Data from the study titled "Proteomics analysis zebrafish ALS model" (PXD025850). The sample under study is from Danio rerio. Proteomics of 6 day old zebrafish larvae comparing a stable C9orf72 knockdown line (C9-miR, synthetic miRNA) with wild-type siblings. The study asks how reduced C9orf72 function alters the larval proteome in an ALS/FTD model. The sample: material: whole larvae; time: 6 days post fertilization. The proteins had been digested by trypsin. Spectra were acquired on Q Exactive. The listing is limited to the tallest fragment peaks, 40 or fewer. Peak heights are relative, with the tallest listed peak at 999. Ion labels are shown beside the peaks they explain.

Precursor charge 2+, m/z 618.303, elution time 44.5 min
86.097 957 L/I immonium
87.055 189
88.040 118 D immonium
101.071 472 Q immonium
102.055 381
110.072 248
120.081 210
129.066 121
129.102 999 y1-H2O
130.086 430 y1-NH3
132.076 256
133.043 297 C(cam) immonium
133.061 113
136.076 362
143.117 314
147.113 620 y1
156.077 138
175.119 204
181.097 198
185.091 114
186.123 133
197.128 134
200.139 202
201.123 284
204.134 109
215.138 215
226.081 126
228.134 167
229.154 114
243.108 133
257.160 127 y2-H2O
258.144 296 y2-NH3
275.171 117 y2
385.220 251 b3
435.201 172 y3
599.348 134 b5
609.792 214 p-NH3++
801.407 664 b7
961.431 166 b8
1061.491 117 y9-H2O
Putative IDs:
#1 RLDLTSDC(+57.02)QK, very strong, 99%
Mods: carbamidomethylation on C8 | Share of listed intensity explained: 58% | Cleavages seen: 5 of 9 | Protein: BetagammaX-crystallin (crybgx, Q45FX8) | Protein's organism: Danio rerio | Measured neutral mass: 1234.591 Da | Residues the ladder does not order: R1-D3, L4-T5, S6-D7